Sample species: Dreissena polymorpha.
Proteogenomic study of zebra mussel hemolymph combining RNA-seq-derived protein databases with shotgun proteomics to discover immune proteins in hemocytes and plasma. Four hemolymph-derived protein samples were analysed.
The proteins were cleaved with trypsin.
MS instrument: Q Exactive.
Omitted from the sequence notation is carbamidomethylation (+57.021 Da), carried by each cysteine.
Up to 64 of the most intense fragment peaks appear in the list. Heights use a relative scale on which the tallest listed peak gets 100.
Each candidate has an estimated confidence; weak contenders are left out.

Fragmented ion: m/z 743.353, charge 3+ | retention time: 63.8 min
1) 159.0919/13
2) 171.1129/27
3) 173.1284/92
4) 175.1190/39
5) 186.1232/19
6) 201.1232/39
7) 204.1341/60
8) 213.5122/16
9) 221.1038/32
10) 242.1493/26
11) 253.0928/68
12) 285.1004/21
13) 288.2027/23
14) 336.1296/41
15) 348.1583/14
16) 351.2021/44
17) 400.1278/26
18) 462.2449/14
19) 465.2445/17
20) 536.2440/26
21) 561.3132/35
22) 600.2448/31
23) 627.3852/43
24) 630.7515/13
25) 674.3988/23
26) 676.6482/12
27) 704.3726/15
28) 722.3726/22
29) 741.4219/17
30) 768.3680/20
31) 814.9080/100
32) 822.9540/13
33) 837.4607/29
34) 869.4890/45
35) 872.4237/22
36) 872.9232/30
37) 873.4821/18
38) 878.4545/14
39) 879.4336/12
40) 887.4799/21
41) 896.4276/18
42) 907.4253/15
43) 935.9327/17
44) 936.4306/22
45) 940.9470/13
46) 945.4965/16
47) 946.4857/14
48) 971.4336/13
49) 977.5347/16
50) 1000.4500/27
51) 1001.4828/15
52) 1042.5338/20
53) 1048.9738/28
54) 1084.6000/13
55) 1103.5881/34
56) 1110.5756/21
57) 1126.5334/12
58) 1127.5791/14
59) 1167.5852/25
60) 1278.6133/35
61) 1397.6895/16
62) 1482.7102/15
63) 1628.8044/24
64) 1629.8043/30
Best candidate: SIM(+15.99)HDPMAMRPFLGYNFGK
Match confidence: 99%
Lower-ranked matches: n/a
Elemental formula: C100H150N26O26S3
Monoisotopic mass: 2227.0377 Da
Matched intensity: 37%
Bond coverage: 8 of 18
From protein: phosphoenolpyruvate carboxykinase (GTP) (DPMN_174514, A0A9D4E6I1)
Taxon: Dreissena polymorpha
Residues the ladder does not order: S1-I2, P6-R10, P11-Y15, G18-K19
Peak annotations: 173.13 -> a2, 186.12 -> y2-H2O, 201.12 -> b2, 204.13 -> y2, 348.16 -> b3, 351.20 -> y3, 400.13 -> internal-M(+15.99)HD, 465.24 -> y4, 536.24 -> b5-CH4SO, 600.24 -> b5, 676.65 -> y17^3, 814.91 -> y14^2, 872.42 -> y15^2, 872.92 -> y15^2 13C, 940.95 -> y16^2, 1042.53 -> y9, 1628.80 -> y14, 1629.80 -> y14 13C